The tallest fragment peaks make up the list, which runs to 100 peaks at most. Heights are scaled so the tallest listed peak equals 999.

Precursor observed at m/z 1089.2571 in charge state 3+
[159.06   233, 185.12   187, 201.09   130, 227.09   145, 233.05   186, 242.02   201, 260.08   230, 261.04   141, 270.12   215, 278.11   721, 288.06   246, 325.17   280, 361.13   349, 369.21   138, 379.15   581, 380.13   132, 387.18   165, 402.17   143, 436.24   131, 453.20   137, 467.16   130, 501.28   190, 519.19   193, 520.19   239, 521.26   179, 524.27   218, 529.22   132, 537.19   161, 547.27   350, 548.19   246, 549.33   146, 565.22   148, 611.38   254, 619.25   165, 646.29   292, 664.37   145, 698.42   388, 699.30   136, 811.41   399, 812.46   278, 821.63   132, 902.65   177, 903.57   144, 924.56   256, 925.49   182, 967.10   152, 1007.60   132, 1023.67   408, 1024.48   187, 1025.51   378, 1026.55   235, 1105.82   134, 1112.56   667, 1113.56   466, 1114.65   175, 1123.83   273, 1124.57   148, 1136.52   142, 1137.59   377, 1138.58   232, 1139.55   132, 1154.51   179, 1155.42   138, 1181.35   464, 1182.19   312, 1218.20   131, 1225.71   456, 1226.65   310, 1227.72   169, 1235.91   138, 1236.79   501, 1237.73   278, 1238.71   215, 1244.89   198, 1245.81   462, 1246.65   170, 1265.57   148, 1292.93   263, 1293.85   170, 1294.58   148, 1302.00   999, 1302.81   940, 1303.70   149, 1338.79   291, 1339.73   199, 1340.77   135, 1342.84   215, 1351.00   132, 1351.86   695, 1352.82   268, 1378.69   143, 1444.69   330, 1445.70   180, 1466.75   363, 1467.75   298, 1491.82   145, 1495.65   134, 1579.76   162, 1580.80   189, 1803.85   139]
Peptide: YNTWVLQDTVLESHLQLLSTILSSAQGLK[Label:13C(6)15N(2)] 99%
Modified residues: a heavy SILAC label on K29
Molecular formula: C141[13C]6H237N35[15N]2O46
Precursor error: +0.3 ppm
Bonds covered: 21 of 28
Protein's organism: Homo sapiens
Annotation:
159.06: immonium W
227.09: y4 2+
260.08: b2-H2O
278.11: b2
325.17: y3
361.13: b3-H2O
379.15: b3
380.13: b3 13C
436.24: y4-NH3
453.20: y4
524.27: y5
537.19: a4
547.27: b4-H2O
565.22: b4
611.38: y6
646.29: b5-H2O
664.37: b5
698.42: y7
699.30: y7 13C
811.41: y8
902.65: y17 2+
924.56: y9
925.49: y9 13C
967.10: y18 2+
1007.60: y10-H2O
1023.67: y19 2+
1025.51: y10
1026.55: y10 13C
1112.56: y11
1113.56: y11 13C
1123.83: y21 2+
1181.35: y22 2+
1225.71: y12
1226.65: y12 13C
1302.00: y24 2+
1338.79: y13
1339.73: y13 13C
1444.69: b12-H2O or y26 2+
1466.75: y14
1467.75: y14 13C

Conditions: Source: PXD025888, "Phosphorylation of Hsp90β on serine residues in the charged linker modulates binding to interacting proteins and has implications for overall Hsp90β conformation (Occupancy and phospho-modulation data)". The specimen is from Homo sapiens. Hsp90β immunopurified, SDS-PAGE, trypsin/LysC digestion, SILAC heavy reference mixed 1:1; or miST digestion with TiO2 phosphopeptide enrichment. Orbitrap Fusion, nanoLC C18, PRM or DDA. Measurements were performed with Orbitrap Fusion as the instrument. Fragment m/z values are accurate only to about 0.5.